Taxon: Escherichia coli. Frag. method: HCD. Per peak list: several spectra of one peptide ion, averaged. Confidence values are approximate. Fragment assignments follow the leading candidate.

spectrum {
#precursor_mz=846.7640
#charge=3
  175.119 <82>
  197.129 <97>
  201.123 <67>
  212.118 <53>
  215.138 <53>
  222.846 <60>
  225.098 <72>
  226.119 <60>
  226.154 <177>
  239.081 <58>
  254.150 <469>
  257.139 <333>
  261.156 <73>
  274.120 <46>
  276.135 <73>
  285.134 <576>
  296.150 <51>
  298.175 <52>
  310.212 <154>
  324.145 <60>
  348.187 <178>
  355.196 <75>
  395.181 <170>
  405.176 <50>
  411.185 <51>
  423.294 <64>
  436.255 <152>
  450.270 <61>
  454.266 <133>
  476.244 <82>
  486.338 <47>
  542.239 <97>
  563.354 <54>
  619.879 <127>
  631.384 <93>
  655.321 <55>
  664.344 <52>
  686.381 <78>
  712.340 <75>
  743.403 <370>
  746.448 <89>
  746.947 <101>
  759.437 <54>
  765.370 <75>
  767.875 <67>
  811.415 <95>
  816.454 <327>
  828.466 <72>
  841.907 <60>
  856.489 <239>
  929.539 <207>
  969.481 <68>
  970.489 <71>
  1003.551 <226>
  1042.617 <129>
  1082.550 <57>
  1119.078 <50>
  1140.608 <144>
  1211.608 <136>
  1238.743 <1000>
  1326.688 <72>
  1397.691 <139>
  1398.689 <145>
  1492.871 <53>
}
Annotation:
a2 257.139
y2 261.156
b2 285.134
y3 348.187
b3-H2O 395.181
int. FQE 405.176
y4 476.244
b4 542.239
b5 655.321
y11²⁺ 664.344
y6 686.381
b6 712.340
y7 743.403
b13²⁺ 767.875
b7 811.415
b14²⁺ 841.907
y8 856.489
b9 969.481
b9 isotope 970.489
b10 1082.550
y20-NH3²⁺ 1119.078
b11 1211.608
b12 1397.691
b12 isotope 1398.689
ID: HFQELGVTGLEWHF(+0.98)IGPLQSNK (secure, 99%)
Modified residues: deamidation on F14
Theoretical neutral mass: 2537.2703 Da
Matched intensity: 39%
Protein's organism: Escherichia coli
Order not fixed by the main ion series: H1-F2, Q3-E4, T8-G9, P17-L18, N21-K22